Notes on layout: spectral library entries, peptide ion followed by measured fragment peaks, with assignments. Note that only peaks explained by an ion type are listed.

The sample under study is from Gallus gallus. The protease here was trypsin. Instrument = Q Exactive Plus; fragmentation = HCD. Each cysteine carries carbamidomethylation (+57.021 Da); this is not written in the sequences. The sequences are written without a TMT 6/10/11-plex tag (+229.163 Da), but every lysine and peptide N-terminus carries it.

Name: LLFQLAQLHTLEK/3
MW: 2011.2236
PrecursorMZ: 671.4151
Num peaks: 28
101.0712 25 Imm-Q
110.0712 100 Imm-H
120.0806 18 Imm-F
230.1700 46 whole tag
239.1137 9 internal HT
251.1488 14 internal LH
315.2585 10 a1
343.2533 27 b1
376.2748 52 y1
419.7514 24 y5-H2O++
428.7568 22 y5++
456.3371 23 b2
505.3151 34 y2
603.4057 22 b3
618.4014 58 y3
632.3878 7 y9-H2O++
647.3943 8 b9++
665.4050 18 parent-H2O+++
697.9117 8 b10++
701.4470 11 y4-H2O
719.4459 75 y4
731.4627 76 b4
844.5428 42 b5
856.5016 25 y5
915.5920 36 b6
969.5856 9 y6
1043.6425 43 b7
1156.7214 22 b8
P(correct): 99%

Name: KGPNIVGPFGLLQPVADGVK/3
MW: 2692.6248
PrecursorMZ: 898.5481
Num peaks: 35
169.1325 13 internal PV-CO
197.1288 9 internal PV
230.1699 22 whole tag
268.1646 6 internal PVA
302.1503 8 internal GPF
376.2746 39 y1
415.2314 5 internal PFGL
428.2733 16 b4++
457.7789 12 y7++
484.8175 49 b5++
512.8013 13 y8-H2O++
532.3644 85 y3
534.3508 50 b6++
562.8609 63 b7++
587.4269 8 b1
611.3860 5 b8++
647.3895 17 y4
684.9226 24 b9++
713.4325 97 b10++
718.4305 37 y5
761.4674 5 b11-NH3++
769.9762 63 b11++
817.4949 11 y6
826.5163 33 b12++
855.5449 6 b4
890.5467 11 b13++
896.5348 7 y7-H2O
914.5474 100 y7
940.6305 11 a5
968.6274 19 b5
1039.6968 9 a6
1042.6016 15 y8
1067.6934 26 b6
1124.7087 16 b7
1155.6809 8 y9
P(correct): 98%